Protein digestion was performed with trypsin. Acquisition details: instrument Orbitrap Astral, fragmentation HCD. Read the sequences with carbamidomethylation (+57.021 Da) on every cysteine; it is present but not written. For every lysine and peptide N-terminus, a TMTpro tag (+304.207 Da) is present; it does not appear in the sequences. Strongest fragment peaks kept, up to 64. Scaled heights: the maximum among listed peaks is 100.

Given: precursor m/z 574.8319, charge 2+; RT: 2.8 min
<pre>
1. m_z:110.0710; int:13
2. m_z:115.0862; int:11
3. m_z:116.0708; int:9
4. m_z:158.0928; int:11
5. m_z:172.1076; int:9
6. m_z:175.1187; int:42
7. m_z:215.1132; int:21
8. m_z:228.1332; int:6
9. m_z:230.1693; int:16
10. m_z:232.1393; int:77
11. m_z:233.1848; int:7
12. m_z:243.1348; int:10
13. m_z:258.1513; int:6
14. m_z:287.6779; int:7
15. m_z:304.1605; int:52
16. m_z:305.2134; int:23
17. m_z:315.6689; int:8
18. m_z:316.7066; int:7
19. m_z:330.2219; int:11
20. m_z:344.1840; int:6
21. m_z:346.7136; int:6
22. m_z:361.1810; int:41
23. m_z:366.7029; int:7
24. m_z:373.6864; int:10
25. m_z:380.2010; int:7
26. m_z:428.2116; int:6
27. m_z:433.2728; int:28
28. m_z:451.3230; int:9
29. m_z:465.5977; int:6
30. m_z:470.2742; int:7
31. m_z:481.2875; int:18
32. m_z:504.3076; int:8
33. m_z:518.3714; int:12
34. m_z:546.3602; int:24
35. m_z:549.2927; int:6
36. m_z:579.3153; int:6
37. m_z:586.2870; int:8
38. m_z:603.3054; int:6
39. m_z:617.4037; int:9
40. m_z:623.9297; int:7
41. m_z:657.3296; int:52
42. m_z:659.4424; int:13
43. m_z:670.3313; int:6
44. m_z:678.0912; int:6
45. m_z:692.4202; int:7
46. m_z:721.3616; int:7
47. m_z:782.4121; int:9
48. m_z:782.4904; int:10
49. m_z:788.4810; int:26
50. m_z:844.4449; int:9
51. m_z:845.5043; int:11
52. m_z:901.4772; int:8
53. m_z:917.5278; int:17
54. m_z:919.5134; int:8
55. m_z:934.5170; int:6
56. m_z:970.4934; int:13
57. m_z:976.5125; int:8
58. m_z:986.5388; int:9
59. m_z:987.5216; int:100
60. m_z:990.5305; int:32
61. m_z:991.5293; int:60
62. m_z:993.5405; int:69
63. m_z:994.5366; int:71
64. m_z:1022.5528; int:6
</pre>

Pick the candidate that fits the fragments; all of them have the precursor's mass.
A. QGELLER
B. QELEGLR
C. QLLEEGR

C, that is, QLLEEGR.

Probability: 0.98
Peak annotations:
158.0928,y1-17
175.1187,y1
215.1132,y2-17
232.1393,y2
305.2134,cleaved tag
361.1810,y3
433.2728,b1
518.3714,a2
546.3602,b2
586.2870,y5-17
603.3054,y5
659.4424,b3
788.4810,b4
917.5278,b5